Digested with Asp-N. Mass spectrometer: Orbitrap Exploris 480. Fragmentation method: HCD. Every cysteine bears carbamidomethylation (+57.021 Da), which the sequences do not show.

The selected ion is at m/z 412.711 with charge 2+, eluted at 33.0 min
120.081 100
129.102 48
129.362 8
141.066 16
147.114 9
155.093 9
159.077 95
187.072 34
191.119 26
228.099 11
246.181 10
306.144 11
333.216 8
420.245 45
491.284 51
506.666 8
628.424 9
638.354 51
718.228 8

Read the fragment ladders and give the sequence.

The neutral mass is 823.407 Da for the 2+ precursor at m/z 412.711.

The y ions, taken from the C-terminus, build up from water plus a proton (19.018):
y1 147.114: +128.096 = K
y2 246.181: +99.067 = V
y3 333.216: +87.035 = S
y4 420.245: +87.029 = S
y5 491.284: +71.039 = A
y6 638.354: +147.070 = F
From the final y ion to the full peptide (MH+): 186.06 = maybe W, or A + D, or E + G; order not shown

Partial sequence: <gap 186.06>FASSVK.

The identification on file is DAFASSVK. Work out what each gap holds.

DA accounts for the 186.06 gap (calc. 186.064).
Calculated mass 823.408 Da; observed 823.407 Da.

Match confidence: 99%
Fragment annotation: {"120.08": "imm F", "129.10": "y1-18", "147.11": "y1", "159.08": "a2", "187.07": "b2", "246.18": "y2", "306.14": "a3", "333.22": "y3", "420.25": "y4", "491.28": "y5", "638.35": "y6"}